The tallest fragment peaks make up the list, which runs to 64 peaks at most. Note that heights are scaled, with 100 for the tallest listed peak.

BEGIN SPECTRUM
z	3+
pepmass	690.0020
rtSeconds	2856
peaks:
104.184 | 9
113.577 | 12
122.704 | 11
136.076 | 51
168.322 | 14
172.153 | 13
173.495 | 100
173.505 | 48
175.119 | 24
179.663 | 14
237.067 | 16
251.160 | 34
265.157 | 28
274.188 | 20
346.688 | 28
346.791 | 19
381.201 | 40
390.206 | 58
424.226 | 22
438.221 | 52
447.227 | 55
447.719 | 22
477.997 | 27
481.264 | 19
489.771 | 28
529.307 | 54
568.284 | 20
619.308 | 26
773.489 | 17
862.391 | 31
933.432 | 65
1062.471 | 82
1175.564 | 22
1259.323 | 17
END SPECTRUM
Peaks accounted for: y1 (175.119), y2 (274.188), y5 (619.308), y7 (862.391), y8 (933.432), y9 (1062.471), y10 (1175.564), b2 (529.307), b2++ (265.157), b3++ (346.688), b4++ (390.206), b5++ (447.227), b7++ (568.284), b4-H2O++ (381.201), b5-H2O++ (438.221), Y immonium (136.076)
Putative IDs:
1) (+304.21)-SHYSNIEANESEEVR	almost certain
Elemental formula: C80[13C]7H135N23[15N]2O33; Calculated monoisotopic mass: 2066.9830 Da; Mass error: +0.6 ppm; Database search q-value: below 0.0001; Measured neutral mass: 2066.984 Da; Residues the ladder does not order: S1-H2, N9-E10, S11-E13

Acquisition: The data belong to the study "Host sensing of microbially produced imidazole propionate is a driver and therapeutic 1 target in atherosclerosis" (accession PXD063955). In terms of species, the sample is from Mus musculus. Enzyme: trypsin. MS instrument: Orbitrap Fusion | fragmentation: HCD.